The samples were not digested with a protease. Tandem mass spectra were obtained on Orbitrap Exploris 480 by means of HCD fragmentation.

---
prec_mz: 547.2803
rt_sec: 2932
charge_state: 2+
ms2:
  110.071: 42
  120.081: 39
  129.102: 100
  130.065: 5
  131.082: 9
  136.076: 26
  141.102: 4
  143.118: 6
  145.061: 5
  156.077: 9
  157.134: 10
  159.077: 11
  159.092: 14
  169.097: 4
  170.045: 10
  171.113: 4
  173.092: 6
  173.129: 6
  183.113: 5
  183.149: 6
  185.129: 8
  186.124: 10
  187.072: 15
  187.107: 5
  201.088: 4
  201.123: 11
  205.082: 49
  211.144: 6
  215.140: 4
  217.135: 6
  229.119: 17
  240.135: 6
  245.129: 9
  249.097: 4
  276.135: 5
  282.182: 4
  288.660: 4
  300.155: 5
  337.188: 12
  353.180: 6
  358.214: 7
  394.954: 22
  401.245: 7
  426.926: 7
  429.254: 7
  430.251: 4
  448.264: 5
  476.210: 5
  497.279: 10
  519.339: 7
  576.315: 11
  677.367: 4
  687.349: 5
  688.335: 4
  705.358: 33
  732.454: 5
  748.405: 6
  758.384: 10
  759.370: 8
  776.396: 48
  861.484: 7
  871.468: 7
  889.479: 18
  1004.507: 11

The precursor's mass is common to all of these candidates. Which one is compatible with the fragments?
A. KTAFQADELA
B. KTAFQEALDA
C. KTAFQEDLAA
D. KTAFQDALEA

Option B, KTAFQEALDA.

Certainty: 99%
Peak assignments:
205.082 → y2+
776.396 → b7+
120.081 → Imm-F
705.358 → b6+
889.479 → b8+
187.072 → y2-H2O+
576.315 → b5+
1004.507 → b9+
758.384 → b7-H2O+
759.370 → b7-NH3+
861.484 → a8+
871.468 → b8-H2O+
353.180 → b6++
748.405 → a7+
300.155 → y3-H2O+
687.349 → b6-H2O+
677.367 → a6+
288.660 → b5++
688.335 → b6-NH3+